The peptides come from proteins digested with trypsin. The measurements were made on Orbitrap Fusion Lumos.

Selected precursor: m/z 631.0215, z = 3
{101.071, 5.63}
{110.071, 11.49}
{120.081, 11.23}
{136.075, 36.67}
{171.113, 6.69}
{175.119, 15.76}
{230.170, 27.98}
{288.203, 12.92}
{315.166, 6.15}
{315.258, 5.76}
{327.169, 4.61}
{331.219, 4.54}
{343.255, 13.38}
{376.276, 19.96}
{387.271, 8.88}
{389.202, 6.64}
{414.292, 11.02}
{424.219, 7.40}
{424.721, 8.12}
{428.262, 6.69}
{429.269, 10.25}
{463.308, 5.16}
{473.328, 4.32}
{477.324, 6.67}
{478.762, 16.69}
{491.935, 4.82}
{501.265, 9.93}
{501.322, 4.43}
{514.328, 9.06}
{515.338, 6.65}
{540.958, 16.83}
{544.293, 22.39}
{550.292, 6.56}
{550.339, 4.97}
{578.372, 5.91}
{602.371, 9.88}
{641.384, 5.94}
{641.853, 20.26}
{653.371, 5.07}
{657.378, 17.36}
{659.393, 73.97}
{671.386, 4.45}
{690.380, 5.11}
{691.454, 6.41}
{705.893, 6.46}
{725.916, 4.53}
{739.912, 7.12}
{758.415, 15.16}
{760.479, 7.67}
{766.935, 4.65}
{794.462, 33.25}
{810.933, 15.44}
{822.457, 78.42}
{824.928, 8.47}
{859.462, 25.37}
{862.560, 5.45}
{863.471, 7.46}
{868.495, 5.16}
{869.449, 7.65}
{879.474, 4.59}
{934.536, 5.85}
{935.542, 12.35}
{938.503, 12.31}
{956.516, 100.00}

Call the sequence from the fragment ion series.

At charge 3+, a precursor m/z of 631.0215 gives a neutral mass of 1890.043 Da.

We read the y series from the C-terminus, starting from water plus a proton (19.018):
y1 175.119: +156.101 = R
y2 288.203: +113.084 = L/I
y3 387.271: +99.068 = V
y ion 758.415: +371.144 = a gap, not read here
y ion 859.462: +101.047 = T
y ion 956.516: +97.054 = P
From the end of the y ladder to the whole peptide (MH+): 934.53 = a gap, not read here

We read the b series from the N-terminus, starting from a proton (1.007):
b1 343.255: +342.248 = L/I with the terminal +229.16
b2 414.292: +71.037 = A
b3 515.338: +101.046 = T
b4 602.371: +87.033 = S
b5 659.393: +57.022 = G
b6 822.457: +163.064 = Y
b7 935.542: +113.085 = L/I

These singly charged ions give only part of the sequence: (tmt)-LATSGYLPT<371.144>VLR. I and L are not distinguished.

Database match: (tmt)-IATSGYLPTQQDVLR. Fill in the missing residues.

371.144 = QQD (calculated 371.144)
Its calculated mass is 1890.041 Da, and the precursor gives 1890.043.

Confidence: 99%
Fragment matches: 101.07: Q immonium, 136.08: Y immonium, 175.12: y1, 230.17: tag ion, 288.20: y2, 315.26: a1, 327.17: int(PTQ), 343.26: b1, 387.27: y3, 414.29: b2, 478.76: y8^2, 515.34: b3, 602.37: b4, 641.38: b5-H2O, 659.39: b5, 758.42: y6, 794.46: a6, 822.46: b6, 859.46: y7, 935.54: b7, 938.50: y8-H2O, 956.52: y8